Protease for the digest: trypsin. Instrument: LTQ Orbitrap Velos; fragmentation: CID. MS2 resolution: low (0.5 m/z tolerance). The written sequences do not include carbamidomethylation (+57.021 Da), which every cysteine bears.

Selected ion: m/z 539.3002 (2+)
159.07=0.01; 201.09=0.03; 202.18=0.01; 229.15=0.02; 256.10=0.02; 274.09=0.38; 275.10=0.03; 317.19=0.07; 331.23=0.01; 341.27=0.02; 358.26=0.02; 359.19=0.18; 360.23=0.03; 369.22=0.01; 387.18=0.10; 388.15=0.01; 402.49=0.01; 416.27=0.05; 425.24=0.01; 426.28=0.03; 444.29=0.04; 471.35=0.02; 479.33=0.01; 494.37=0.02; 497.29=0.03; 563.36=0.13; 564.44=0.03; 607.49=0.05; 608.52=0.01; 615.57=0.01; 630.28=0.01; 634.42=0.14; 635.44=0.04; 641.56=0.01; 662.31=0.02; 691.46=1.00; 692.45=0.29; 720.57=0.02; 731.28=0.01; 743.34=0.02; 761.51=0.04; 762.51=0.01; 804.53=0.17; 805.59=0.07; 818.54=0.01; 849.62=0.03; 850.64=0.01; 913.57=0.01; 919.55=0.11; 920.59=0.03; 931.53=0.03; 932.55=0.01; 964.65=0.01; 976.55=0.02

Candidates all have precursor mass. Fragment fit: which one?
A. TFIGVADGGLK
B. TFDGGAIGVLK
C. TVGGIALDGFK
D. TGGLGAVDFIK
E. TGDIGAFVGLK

Pick E, TGDIGAFVGLK. Matched b and y ions per candidate: 6 for A, 6 for B, 3 for C, 6 for D and 17 for E.

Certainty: 0.99
Fragment annotation: 256.10 b_3-18; 274.09 b_3; 317.19 y_3; 359.19 a_4; 387.18 b_4; 388.15 b_4+i; 416.27 y_4; 426.28 b_5-18; 444.29 b_5; 497.29 b_6-18; 563.36 y_5; 564.44 y_5+i; 634.42 y_6; 635.44 y_6+i; 662.31 b_7; 691.46 y_7; 692.45 y_7+i; 761.51 b_8; 762.51 b_8+i; 804.53 y_8; 805.59 y_8+i; 919.55 y_9; 920.59 y_9+i; 931.53 b_10; 932.55 b_10+i; 976.55 y_10